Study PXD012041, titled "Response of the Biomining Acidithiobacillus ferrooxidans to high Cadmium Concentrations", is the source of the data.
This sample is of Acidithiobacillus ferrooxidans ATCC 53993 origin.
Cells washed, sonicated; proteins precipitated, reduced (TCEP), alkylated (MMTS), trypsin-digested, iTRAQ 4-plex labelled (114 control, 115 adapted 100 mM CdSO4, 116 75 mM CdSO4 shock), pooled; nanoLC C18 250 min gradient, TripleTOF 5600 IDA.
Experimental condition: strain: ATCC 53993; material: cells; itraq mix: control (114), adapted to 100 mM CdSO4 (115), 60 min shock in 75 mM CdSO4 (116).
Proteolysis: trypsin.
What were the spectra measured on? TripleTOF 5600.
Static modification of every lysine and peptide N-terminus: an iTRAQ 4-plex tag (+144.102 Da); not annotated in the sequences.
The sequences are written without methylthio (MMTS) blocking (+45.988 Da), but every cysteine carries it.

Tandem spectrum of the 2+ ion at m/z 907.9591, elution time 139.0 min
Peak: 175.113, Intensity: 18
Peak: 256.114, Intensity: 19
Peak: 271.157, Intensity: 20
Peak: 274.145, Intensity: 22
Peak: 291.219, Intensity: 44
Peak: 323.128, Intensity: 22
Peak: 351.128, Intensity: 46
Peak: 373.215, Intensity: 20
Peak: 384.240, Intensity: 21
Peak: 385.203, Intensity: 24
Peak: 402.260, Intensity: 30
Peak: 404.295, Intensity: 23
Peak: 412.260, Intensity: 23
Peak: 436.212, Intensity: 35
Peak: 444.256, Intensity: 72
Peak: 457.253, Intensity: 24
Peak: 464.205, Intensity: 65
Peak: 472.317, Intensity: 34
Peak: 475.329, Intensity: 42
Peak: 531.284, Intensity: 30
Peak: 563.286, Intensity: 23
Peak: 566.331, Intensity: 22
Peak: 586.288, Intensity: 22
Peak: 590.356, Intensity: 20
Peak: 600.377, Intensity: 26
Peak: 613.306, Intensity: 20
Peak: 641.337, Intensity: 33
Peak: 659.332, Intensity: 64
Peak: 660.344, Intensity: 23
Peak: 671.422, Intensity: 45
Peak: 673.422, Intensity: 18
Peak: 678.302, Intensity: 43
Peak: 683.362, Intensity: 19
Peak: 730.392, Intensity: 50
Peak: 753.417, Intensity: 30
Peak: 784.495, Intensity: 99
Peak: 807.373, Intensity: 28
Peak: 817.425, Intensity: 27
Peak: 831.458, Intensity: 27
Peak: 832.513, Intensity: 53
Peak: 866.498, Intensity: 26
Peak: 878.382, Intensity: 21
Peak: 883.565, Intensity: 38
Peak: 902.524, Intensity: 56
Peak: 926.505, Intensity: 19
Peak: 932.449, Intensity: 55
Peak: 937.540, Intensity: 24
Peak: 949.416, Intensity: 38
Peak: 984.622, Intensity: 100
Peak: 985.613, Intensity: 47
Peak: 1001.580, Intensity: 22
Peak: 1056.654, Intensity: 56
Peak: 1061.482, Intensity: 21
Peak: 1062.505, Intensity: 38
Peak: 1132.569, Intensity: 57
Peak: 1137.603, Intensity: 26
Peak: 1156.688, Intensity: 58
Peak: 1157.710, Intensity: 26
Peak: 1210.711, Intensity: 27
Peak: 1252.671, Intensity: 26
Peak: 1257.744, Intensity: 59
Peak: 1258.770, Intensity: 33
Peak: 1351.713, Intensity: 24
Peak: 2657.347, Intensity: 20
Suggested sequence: GCIVDEAALYDALK (very strong)
Share of listed intensity explained: 29%
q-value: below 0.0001
From protein: D-3-phosphoglycerate dehydrogenase (DN052_02495, A0A2W1K4Z2)
Peak identities: 291.219 [y1], 404.295 [y2], 475.329 [y3], 590.356 [y4], 753.417 [y5], 866.498 [y6], 937.540 [y7], 1137.603 [y9], 1252.671 [y10], 1351.713 [y11], 351.128 [b2], 464.205 [b3], 563.286 [b4], 678.302 [b5], 878.382 [b7], 949.416 [b8], 1062.505 [b9], 323.128 [a2], 436.212 [a3], 385.203 [internal EAAL]